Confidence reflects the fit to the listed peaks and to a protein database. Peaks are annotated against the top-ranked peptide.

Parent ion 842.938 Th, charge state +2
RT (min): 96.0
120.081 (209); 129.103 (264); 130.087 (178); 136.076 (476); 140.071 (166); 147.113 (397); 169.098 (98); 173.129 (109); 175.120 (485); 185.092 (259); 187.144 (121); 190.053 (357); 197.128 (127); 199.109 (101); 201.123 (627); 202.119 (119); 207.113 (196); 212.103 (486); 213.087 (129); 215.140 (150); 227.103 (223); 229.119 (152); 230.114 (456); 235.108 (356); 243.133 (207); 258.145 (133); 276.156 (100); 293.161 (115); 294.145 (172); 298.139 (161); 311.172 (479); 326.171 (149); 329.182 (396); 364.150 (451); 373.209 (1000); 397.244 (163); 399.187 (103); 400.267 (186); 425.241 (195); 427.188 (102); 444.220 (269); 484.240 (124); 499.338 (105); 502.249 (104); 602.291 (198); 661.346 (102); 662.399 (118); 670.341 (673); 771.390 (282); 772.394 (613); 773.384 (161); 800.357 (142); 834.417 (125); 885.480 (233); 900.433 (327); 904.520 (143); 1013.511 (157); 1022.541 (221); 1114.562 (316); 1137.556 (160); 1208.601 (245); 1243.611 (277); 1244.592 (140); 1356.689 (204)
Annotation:
147.113  y1+
276.156  y2+
373.209  y3+
502.249  y4+
670.341  y6+
771.390  y7+
900.433  y8+
1013.511  y9+
1114.562  y10+
1243.611  y11+
1356.689  y12+
230.114  b2+
329.182  b3+
129.103  y1-H2O+
130.087  y1-NH3+
258.145  y2-H2O+
484.240  y4-H2O+
212.103  b2-H2O+
213.087  b2-NH3+
311.172  b3-H2O+
425.241  b4-NH3+
202.119  a2+
834.417  prec-NH3++
169.098  int PA
173.129  int TV-CO
187.144  int TI-CO
197.128  int TI-H2O
199.109  int TP
201.123  int TV
215.140  int TI
227.103  int EP
243.133  int IE
298.139  int PAE
399.187  int ETPA
First choice: QTVIETIETPAEPEK 99%
Chemical formula: C73H121N17O28
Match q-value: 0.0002
Measured neutral mass: 1683.861 Da
Order not shown by the fragments: Q1-T2, P10-A11

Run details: Species in the dataset: Caenorhabditis elegans and Homo sapiens. Protease: trypsin. Instrument: Q Exactive HF (fragmentation by HCD).